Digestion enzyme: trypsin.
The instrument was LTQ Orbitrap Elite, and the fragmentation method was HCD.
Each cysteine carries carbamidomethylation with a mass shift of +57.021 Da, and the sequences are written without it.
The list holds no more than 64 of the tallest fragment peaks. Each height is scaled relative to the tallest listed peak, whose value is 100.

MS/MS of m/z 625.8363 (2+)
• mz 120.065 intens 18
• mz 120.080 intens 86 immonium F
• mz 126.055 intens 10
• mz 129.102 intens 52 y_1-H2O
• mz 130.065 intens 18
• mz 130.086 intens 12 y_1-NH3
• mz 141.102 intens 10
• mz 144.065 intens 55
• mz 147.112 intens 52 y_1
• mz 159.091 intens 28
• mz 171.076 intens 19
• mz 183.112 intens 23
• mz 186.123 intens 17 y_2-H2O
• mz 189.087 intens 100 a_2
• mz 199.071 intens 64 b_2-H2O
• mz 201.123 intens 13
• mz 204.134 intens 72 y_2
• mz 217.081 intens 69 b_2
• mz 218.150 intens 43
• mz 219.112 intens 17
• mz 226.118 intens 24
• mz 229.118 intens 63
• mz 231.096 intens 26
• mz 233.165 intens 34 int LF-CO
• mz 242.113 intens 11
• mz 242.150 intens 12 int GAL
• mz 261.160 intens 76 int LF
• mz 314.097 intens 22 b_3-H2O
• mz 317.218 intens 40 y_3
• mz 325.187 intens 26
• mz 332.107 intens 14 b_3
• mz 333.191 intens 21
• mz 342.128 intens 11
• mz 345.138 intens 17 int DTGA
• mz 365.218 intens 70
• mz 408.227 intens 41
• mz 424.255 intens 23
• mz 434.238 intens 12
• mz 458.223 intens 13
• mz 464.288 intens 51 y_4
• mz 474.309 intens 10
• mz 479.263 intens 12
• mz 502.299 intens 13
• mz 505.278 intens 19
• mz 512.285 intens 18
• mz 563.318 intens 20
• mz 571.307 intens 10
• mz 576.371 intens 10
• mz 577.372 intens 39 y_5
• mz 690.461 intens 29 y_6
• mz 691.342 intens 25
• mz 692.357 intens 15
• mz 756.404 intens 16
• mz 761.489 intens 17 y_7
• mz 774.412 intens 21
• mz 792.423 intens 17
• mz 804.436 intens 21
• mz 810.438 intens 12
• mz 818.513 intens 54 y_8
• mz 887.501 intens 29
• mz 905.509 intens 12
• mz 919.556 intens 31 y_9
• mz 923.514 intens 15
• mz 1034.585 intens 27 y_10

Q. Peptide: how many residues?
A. Number of residues: 12.

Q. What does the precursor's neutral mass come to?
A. The m/z less the proton mass (1.00728), all multiplied by 2, is 1249.658 Da.

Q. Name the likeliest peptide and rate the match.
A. DTDTGALLFIGK
Confidence: 0.99

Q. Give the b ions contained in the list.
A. b2 and b3.